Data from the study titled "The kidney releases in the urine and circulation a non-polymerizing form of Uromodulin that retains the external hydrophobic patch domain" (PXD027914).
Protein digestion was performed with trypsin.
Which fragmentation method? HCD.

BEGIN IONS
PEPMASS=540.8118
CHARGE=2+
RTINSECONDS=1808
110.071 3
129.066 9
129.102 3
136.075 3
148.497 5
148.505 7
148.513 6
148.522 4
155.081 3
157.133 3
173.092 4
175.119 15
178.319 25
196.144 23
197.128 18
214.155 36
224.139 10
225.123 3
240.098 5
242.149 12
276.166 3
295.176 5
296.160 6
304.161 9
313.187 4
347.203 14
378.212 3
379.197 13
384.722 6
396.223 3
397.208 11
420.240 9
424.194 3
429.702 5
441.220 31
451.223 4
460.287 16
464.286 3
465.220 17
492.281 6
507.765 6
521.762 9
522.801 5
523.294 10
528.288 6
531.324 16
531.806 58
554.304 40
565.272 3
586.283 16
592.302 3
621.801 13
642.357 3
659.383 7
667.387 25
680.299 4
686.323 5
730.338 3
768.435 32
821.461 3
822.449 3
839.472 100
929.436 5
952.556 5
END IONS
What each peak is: {"y1 +R": 175.119, "y2 +E": 304.161, "y3 +H": 441.220, "y4 +L": 554.304, "y5 +L": 667.387, "y6 +T": 768.435, "y6++": 384.722, "y7 +A": 839.472, "y7++": 420.240, "y8 +I": 952.556, "b2 +QI": 242.149, "b3 +A": 313.187, "y3-NH3": 424.194, "y7-H2O": 821.461, "y7-NH3": 822.449, "b2-H2O": 224.139, "b2-NH3": 225.123, "b3-H2O": 295.176, "b3-NH3": 296.160, "b4-H2O": 396.223, "b4-NH3": 397.208, "a2": 214.155, "parent-H2O++": 531.806, "int AT-H2O": 155.081, "int AT": 173.092, "imm(H)": 110.071}
Rank 1: QIATLLHER, 0.99
Formula: C47H81N15O14; Mass error: +0.3 ppm; Bond coverage: 8 of 8; Measured neutral mass: 1079.609 Da; Stretches of unproven order: none